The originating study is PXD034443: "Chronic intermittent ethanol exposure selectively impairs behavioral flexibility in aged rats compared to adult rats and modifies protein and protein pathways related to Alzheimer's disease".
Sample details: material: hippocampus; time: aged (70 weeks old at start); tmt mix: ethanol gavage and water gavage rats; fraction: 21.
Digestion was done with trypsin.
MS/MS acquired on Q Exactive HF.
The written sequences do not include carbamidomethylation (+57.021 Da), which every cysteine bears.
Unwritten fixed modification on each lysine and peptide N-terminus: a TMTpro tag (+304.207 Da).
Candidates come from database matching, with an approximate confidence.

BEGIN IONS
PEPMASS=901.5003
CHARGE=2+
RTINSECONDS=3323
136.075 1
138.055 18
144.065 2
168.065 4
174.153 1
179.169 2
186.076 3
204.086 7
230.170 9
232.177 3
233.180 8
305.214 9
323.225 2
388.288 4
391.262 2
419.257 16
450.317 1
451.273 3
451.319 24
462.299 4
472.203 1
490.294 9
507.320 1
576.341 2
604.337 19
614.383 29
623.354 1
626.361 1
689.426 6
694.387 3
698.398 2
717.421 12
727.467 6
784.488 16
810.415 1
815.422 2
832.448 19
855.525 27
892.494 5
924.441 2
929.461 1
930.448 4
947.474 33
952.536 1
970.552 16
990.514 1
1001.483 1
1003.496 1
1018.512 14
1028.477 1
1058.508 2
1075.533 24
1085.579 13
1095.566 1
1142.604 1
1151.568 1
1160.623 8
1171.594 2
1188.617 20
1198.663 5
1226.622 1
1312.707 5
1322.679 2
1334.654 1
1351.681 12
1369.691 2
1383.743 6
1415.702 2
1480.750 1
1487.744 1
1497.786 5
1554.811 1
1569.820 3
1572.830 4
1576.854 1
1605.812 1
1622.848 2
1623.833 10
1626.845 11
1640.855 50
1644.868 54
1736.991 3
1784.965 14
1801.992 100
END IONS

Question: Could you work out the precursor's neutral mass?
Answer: From (m/z − 1.00728) × 2 we get 1800.986 Da.

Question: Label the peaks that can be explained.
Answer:
m/z 451.319: y1 +K
m/z 614.383: y2 +Y
m/z 727.467: y3 +I
m/z 784.488: y4 +G
m/z 855.525: y5 +A
m/z 970.552: y6 +D
m/z 1085.579: y7 +D
m/z 1198.663: y8 +I
m/z 1312.707: y9 +N
m/z 1383.743: y10 +A
m/z 419.257: b1 +N
m/z 490.294: b2 +A
m/z 604.337: b3 +N
m/z 717.421: b4 +I
m/z 832.448: b5 +D
m/z 947.474: b6 +D
m/z 1018.512: b7 +A
m/z 1075.533: b8 +G
m/z 1188.617: b9 +I
m/z 1351.681: b10 +Y
m/z 952.536: y6-H2O
m/z 815.422: b5-NH3
m/z 929.461: b6-H2O
m/z 930.448: b6-NH3
m/z 1001.483: b7-NH3
m/z 1058.508: b8-NH3
m/z 1171.594: b9-NH3
m/z 1334.654: b10-NH3
m/z 391.262: a1
m/z 462.299: a2
m/z 576.341: a3
m/z 689.426: a4
m/z 990.514: a7
m/z 1160.623: a9
m/z 892.494: prec-H2O²⁺
m/z 1801.992: prec
m/z 136.075: Y immonium
m/z 305.214: tag ion

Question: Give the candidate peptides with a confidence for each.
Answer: NANIDDAGIYK (confidence 0.99)